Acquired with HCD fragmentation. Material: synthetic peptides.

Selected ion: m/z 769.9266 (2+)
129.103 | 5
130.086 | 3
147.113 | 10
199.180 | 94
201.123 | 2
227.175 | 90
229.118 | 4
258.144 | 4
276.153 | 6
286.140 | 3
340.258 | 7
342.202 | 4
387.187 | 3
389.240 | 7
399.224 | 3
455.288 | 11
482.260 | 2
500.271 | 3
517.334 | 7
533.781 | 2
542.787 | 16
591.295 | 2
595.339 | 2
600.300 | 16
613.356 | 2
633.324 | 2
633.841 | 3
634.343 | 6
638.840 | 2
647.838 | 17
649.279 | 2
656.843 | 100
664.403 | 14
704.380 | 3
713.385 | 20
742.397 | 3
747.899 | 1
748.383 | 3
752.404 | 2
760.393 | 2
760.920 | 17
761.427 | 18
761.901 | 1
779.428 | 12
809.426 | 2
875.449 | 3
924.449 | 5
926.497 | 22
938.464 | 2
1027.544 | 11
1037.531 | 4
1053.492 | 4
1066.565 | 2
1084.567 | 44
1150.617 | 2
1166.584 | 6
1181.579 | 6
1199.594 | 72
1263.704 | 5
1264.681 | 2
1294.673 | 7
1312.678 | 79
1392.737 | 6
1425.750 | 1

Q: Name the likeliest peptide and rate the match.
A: LIIDGTFDFKLEK
Match confidence: 0.99
Competing matches: none found

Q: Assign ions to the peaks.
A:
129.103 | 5 [y1-18]
130.086 | 3 [y1-17]
147.113 | 10 [y1]
199.180 | 94 [a2]
201.123 | 2 [int(ID-28)]
227.175 | 90 [b2]
229.118 | 4 [int(ID)]
258.144 | 4 [y2-18]
276.153 | 6 [y2]
286.140 | 3 [int(IDG)]
340.258 | 7 [b3]
342.202 | 4 [int(IID)]
387.187 | 3 [int(IDGT)]
389.240 | 7 [y3]
399.224 | 3 [int(IIDG)]
455.288 | 11 [b4]
482.260 | 2 [unknown]
500.271 | 3 [unknown]
517.334 | 7 [y4]
533.781 | 2 [y9-18(2+)]
542.787 | 16 [y9(2+)]
591.295 | 2 [y10-18(2+)]
595.339 | 2 [b6-18]
600.300 | 16 [y10(2+)]
613.356 | 2 [b6]
633.324 | 2 [unknown]
633.841 | 3 [unknown]
634.343 | 6 [unknown]
638.840 | 2 [unknown]
647.838 | 17 [y11-18(2+)]
649.279 | 2 [unknown]
656.843 | 100 [y11(2+)]
664.403 | 14 [y5]
704.380 | 3 [y12-18(2+)]
713.385 | 20 [y12(2+)]
742.397 | 3 [unknown]
747.899 | 1 [unknown]
748.383 | 3 [unknown]
752.404 | 2 [unknown]
760.393 | 2 [unknown]
760.920 | 17 [precursor-18(2+)]
761.427 | 18 [precursor-18(2+)+i]
761.901 | 1 [unknown]
779.428 | 12 [y6]
809.426 | 2 [unknown]
875.449 | 3 [b8]
924.449 | 5 [unknown]
926.497 | 22 [y7]
938.464 | 2 [unknown]
1027.544 | 11 [y8]
1037.531 | 4 [unknown]
1053.492 | 4 [unknown]
1066.565 | 2 [y9-18]
1084.567 | 44 [y9]
1150.617 | 2 [b10]
1166.584 | 6 [unknown]
1181.579 | 6 [y10-18]
1199.594 | 72 [y10]
1263.704 | 5 [b11]
1264.681 | 2 [unknown]
1294.673 | 7 [y11-18]
1312.678 | 79 [y11]
1392.737 | 6 [b12]
1425.750 | 1 [y12]

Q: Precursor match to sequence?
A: The error is -0.4 ppm, given a calculated m/z of 769.9269.

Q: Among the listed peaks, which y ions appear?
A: y1, y2, y3, y4, y5, y6, y7, y8, y9, y10, y11 and y12.

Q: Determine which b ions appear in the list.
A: b2, b3, b4, b6, b8, b10, b11 and b12.